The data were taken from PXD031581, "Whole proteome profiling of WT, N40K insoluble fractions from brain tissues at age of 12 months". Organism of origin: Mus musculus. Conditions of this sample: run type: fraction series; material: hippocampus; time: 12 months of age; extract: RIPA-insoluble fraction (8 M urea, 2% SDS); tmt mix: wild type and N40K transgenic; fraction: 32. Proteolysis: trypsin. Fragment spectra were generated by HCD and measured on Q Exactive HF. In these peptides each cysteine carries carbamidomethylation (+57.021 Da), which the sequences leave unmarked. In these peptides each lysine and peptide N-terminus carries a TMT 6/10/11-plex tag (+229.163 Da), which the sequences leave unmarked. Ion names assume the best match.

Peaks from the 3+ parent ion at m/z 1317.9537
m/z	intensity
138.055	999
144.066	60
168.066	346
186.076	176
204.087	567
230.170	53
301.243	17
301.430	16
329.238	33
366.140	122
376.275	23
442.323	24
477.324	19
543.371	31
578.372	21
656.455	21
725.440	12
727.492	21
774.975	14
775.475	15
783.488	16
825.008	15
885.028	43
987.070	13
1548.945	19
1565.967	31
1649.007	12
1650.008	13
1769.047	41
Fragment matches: 376.275 y1, 477.324 y2, 578.372 y3, 725.440 y4, 329.238 b1, 442.323 b2, 543.371 b3, 656.455 b4, 727.492 b5, 301.243 a1, 138.055 oxonium HexNAc fragment, 144.066 oxonium HexNAc fragment, 168.066 oxonium HexNAc-2H2O, 186.076 oxonium HexNAc-H2O, 204.087 oxonium HexNAc, 366.140 oxonium HexHexNAc, 783.488 Y0^2+, 885.028 Y1^2+, 1565.967 Y0, 1769.047 Y1, 230.170 whole tag
Best match: VLTLANFTTK, glycosylated (about 2385 Da of glycan, composition uncertain), taking the precursor as the M+1 isotope peak
Posterior probability: 90%
Lower-ranked matches: none
Precursor neutral mass: 3950.839 Da